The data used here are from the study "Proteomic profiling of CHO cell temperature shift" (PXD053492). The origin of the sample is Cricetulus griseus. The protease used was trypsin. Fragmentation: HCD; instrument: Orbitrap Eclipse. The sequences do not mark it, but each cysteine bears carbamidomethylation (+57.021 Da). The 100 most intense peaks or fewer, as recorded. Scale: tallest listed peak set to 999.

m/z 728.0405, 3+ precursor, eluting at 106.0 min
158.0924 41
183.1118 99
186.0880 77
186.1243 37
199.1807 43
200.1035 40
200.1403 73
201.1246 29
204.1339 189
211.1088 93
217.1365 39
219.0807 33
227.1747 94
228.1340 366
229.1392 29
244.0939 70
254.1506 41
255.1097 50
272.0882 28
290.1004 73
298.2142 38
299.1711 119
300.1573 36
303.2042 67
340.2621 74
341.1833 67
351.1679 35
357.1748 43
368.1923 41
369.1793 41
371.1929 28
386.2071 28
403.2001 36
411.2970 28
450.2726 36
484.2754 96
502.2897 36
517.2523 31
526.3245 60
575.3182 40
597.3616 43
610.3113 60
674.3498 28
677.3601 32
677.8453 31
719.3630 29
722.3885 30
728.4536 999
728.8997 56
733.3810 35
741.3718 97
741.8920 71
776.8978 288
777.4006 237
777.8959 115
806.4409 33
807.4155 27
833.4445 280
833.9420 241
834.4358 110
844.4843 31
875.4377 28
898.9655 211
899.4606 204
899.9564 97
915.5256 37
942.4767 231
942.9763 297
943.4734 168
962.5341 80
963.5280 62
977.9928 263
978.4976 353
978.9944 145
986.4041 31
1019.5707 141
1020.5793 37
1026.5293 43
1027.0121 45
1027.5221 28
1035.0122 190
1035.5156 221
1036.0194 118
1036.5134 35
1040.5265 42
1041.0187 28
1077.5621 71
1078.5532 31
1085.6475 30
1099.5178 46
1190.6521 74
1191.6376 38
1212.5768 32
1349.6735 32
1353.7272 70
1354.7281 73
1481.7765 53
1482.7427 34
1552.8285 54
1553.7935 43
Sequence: INASMLAQYIDRPVCFVGK (very high)
PTMs: only the fixed ones; Mass error: -3.6 ppm; Bond coverage: 16 of 18; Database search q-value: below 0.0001; Organism: Cricetulus griseus; Measured neutral mass: 2181.100 Da; Order not shown by the fragments: P13-V14, G18-K19
Explained peaks:
- 158.0924: internal NA-CO
- 186.0880: internal NA
- 186.1243: y2-H2O
- 200.1035: internal AQ
- 200.1403: a2
- 204.1339: y2
- 211.1088: b2-NH3
- 219.0807: internal SM
- 228.1340: b2
- 229.1392: b2 13C
- 299.1711: b3
- 303.2042: y3
- 368.1923: b4-H2O
- 369.1793: b4-NH3
- 386.2071: b4
- 403.2001: internal ASML
- 450.2726: y4
- 517.2523: b5
- 610.3113: y5
- 677.3601: y11²⁺
- 741.3718: y12²⁺
- 776.8978: y13²⁺
- 777.4006: y13²⁺ 13C
- 777.8959: y13²⁺ 13C2
- 806.4409: y7
- 833.4445: y14²⁺
- 833.9420: y14²⁺ 13C
- 898.9655: y15²⁺
- 899.4606: y15²⁺ 13C
- 899.9564: y15²⁺ 13C2
- 942.4767: y16²⁺
- 942.9763: y16²⁺ 13C
- 943.4734: y16²⁺ 13C2
- 962.5341: y8
- 977.9928: y17²⁺
- 978.4976: y17²⁺ 13C
- 978.9944: y17²⁺ 13C2
- 1026.5293: y18-NH3²⁺
- 1035.0122: y18²⁺
- 1035.5156: y18²⁺ 13C
- 1036.0194: y18²⁺ 13C2
- 1036.5134: y18²⁺ 13C3
- 1077.5621: y9
- 1190.6521: y10
- 1353.7272: y11
- 1354.7281: y11 13C
- 1481.7765: y12
- 1552.8285: y13